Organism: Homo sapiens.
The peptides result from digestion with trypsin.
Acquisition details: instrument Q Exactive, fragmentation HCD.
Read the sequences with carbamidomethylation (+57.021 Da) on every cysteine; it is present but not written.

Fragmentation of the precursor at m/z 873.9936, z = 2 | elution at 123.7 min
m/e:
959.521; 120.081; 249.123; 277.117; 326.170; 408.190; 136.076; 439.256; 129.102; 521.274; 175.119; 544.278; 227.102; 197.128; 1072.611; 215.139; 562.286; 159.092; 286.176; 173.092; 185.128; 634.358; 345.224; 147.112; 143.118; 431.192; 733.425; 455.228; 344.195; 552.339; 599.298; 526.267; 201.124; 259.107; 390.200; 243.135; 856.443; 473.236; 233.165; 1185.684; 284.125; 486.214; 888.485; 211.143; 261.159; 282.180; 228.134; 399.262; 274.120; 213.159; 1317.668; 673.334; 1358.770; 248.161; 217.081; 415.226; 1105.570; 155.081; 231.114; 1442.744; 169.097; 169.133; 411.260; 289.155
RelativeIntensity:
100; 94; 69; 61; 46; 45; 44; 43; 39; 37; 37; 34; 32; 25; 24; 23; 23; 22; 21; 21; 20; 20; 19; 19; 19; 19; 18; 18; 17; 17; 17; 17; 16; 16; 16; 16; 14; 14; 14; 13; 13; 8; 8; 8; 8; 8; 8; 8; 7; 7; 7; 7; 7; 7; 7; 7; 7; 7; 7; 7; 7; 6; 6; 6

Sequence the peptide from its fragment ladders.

The precursor sits at m/z 873.9936 with charge 2+, so the neutral mass is 1745.973 Da.

y ladder, read from the C-terminal end, beginning with water plus a proton (19.018):
y1 147.112: +128.094 = K
y2 248.161: +101.049 = T
y3 408.190: +160.029 = C(+57.02)
y4 521.274: +113.084 = L/I
y5 634.358: +113.084 = L/I
y6 733.425: +99.067 = V
y8 959.521: +226.096 = possibly E + P (order not shown)
y9 1072.611: +113.090 = L/I
y10 1185.684: +113.073 = L/I
Taking the last y ion from MH+ leaves 561.30 = a gap, not read here

Take a proton (1.007) as the start and read the b series from the N-terminus:
b2 277.117: +276.110 = possibly E + F (order not shown)
b3 390.200: +113.083 = L/I
b5 562.286: +172.086 = possibly A + T (order not shown)

What the steps support is (276.110 Da)L(172.086 Da)LL(226.096 Da)VLLCTK; they leave the rest open. L = Leu or Ile.

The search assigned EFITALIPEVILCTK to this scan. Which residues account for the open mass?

The gap of 276.110 is EF, calculated 276.111.
The gap of 172.086 is TA, calculated 172.085.
The gap of 226.096 is PE, calculated 226.095.
The peptide's calculated mass is 1745.964 Da.

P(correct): 0.99
Interpreted peaks: 120.081 is F immonium, 129.102 is y1-H2O, 147.112 is y1, 155.081 is int(TA-H2O), 173.092 is int(TA), 185.128 is int(AL), 197.128 is int(IT-H2O), 211.143 is int(IP), 213.159 is int(VI), 215.139 is int(IT), 227.102 is int(PE), 233.165 is int(FI-CO), 248.161 is y2, 249.123 is a2, 259.107 is b2-H2O, 261.159 is int(FI), 274.120 is int(LC), 277.117 is b2, 286.176 is int(ITA), 326.170 is int(PEV), 390.200 is b3, 399.262 is int(ITAL), 408.190 is y3, 439.256 is int(IPEV), 473.236 is b4-H2O, 521.274 is y4, 544.278 is b5-H2O, 552.339 is int(PEVIL), 562.286 is b5, 634.358 is y5, 733.425 is y6, 959.521 is y8, 1072.611 is y9, 1185.684 is y10